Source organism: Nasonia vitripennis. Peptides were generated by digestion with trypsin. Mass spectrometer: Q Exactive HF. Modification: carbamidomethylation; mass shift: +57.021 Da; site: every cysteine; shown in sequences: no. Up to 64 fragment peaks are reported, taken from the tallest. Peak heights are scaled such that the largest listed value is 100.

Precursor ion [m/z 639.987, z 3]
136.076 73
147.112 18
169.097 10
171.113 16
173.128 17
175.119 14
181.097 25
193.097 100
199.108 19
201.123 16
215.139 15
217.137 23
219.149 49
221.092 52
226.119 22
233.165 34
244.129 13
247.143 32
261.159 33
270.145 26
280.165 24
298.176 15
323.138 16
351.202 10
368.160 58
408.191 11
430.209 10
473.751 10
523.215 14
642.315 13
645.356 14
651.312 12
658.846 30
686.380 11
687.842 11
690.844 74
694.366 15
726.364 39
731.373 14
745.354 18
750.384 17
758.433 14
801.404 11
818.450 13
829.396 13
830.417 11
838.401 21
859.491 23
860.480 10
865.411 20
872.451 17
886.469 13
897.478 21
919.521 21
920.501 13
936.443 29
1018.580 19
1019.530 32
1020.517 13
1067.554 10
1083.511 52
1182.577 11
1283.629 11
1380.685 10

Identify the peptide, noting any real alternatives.
GYFVAPTVFADVKDNM(ox)K, probability 98%

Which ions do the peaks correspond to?
| m/z | ion |
|---|---|
| 136.076 | imm. Y |
| 147.112 | y1 |
| 169.097 | internal AP |
| 171.113 | internal VA |
| 173.128 | internal TV-CO |
| 181.097 | internal PT-H2O |
| 193.097 | a2 |
| 199.108 | internal PT |
| 201.123 | internal TV |
| 219.149 | internal FV-CO |
| 221.092 | b2 |
| 244.129 | internal KD |
| 247.143 | internal FV |
| 270.145 | internal APT |
| 280.165 | internal PTV-H2O |
| 298.176 | internal PTV |
| 368.160 | b3 |
| 408.191 | y3 |
| 523.215 | y4 |
| 642.315 | y11^2 |
| 651.312 | y5 |
| 658.846 | y12-CH4SO^2 |
| 686.380 | y6-CH4SO |
| 690.844 | y12^2 |
| 694.366 | y13-CH4SO^2 |
| 726.364 | y13^2 |
| 750.384 | y6 |
| 801.404 | y7-CH4SO |
| 865.411 | y7 |
| 872.451 | y8-CH4SO |
| 936.443 | y8 |
| 1083.511 | y9 |
| 1182.577 | y10 |
| 1283.629 | y11 |
| 1380.685 | y12 |

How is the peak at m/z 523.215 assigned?
The signal at m/z 523.215 is annotated y4: the last 4 residues (DNMK), charge 1+.

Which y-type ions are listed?
y1, y3, y4, y5, y6, y7, y8, y9, y10, y11, y12 and y13.

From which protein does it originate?
Aldehyde dehydrogenase domain-containing protein (A0A7M7Q608), residues 389 to 405.